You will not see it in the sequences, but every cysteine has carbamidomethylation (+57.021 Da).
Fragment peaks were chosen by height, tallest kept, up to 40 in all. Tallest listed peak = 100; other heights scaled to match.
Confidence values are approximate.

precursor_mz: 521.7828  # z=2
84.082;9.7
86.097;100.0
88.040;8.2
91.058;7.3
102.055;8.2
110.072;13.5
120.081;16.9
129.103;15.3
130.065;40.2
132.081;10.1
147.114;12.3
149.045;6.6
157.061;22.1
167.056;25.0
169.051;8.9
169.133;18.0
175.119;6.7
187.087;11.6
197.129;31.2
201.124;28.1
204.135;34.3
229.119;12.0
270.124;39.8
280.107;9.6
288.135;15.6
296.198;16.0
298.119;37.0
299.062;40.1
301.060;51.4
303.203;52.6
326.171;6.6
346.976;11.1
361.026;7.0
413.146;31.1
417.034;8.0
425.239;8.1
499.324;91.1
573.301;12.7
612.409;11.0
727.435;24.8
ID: EWDLPVVGK, probability 99%
Chemical formula: C49H75N11O14; Mass error: +1.5 ppm; Intensity explained: 62%; Bonds covered: 6 of 8; From protein: Carboxynorspermidine dehydrogenase (Pden_2955, A1B695); Taxon: Paracoccus denitrificans; Precursor neutral mass: 1041.551 Da
Explained peaks:
84.082;9.7 "Imm-K-NH3"
86.097;100.0 "Imm-L/I"
88.040;8.2 "Imm-D"
91.058;7.3 "?"
102.055;8.2 "a1"
110.072;13.5 "?"
120.081;16.9 "?"
129.103;15.3 "y1-H2O"
130.065;40.2 "?"
132.081;10.1 "?"
147.114;12.3 "y1"
149.045;6.6 "?"
157.061;22.1 "?"
167.056;25.0 "?"
169.051;8.9 "?"
169.133;18.0 "int(PV-CO)"
175.119;6.7 "?"
187.087;11.6 "?"
197.129;31.2 "int(PV)"
201.124;28.1 "int(DL-CO)"
204.135;34.3 "y2"
229.119;12.0 "int(DL)"
270.124;39.8 "?"
280.107;9.6 "?"
288.135;15.6 "a2"
296.198;16.0 "int(PVV)"
298.119;37.0 "b2-H2O"
299.062;40.1 "?"
301.060;51.4 "?"
303.203;52.6 "y3"
326.171;6.6 "int(DLP)"
346.976;11.1 "?"
361.026;7.0 "?"
413.146;31.1 "b3-H2O"
417.034;8.0 "?"
425.239;8.1 "int(DLPV)"
499.324;91.1 "y5"
573.301;12.7 "?"
612.409;11.0 "y6"
727.435;24.8 "y7"

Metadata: Sample organism: Paracoccus denitrificans PD1222. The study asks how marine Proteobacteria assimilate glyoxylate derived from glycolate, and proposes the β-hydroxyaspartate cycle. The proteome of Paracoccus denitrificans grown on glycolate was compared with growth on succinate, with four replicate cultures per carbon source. Experimental condition: strain: PD1222; material: cells; time: mid-exponential phase; extract: SDS lysate, tryptic peptides (SP3). The protease used was trypsin. Source instrument: Q Exactive.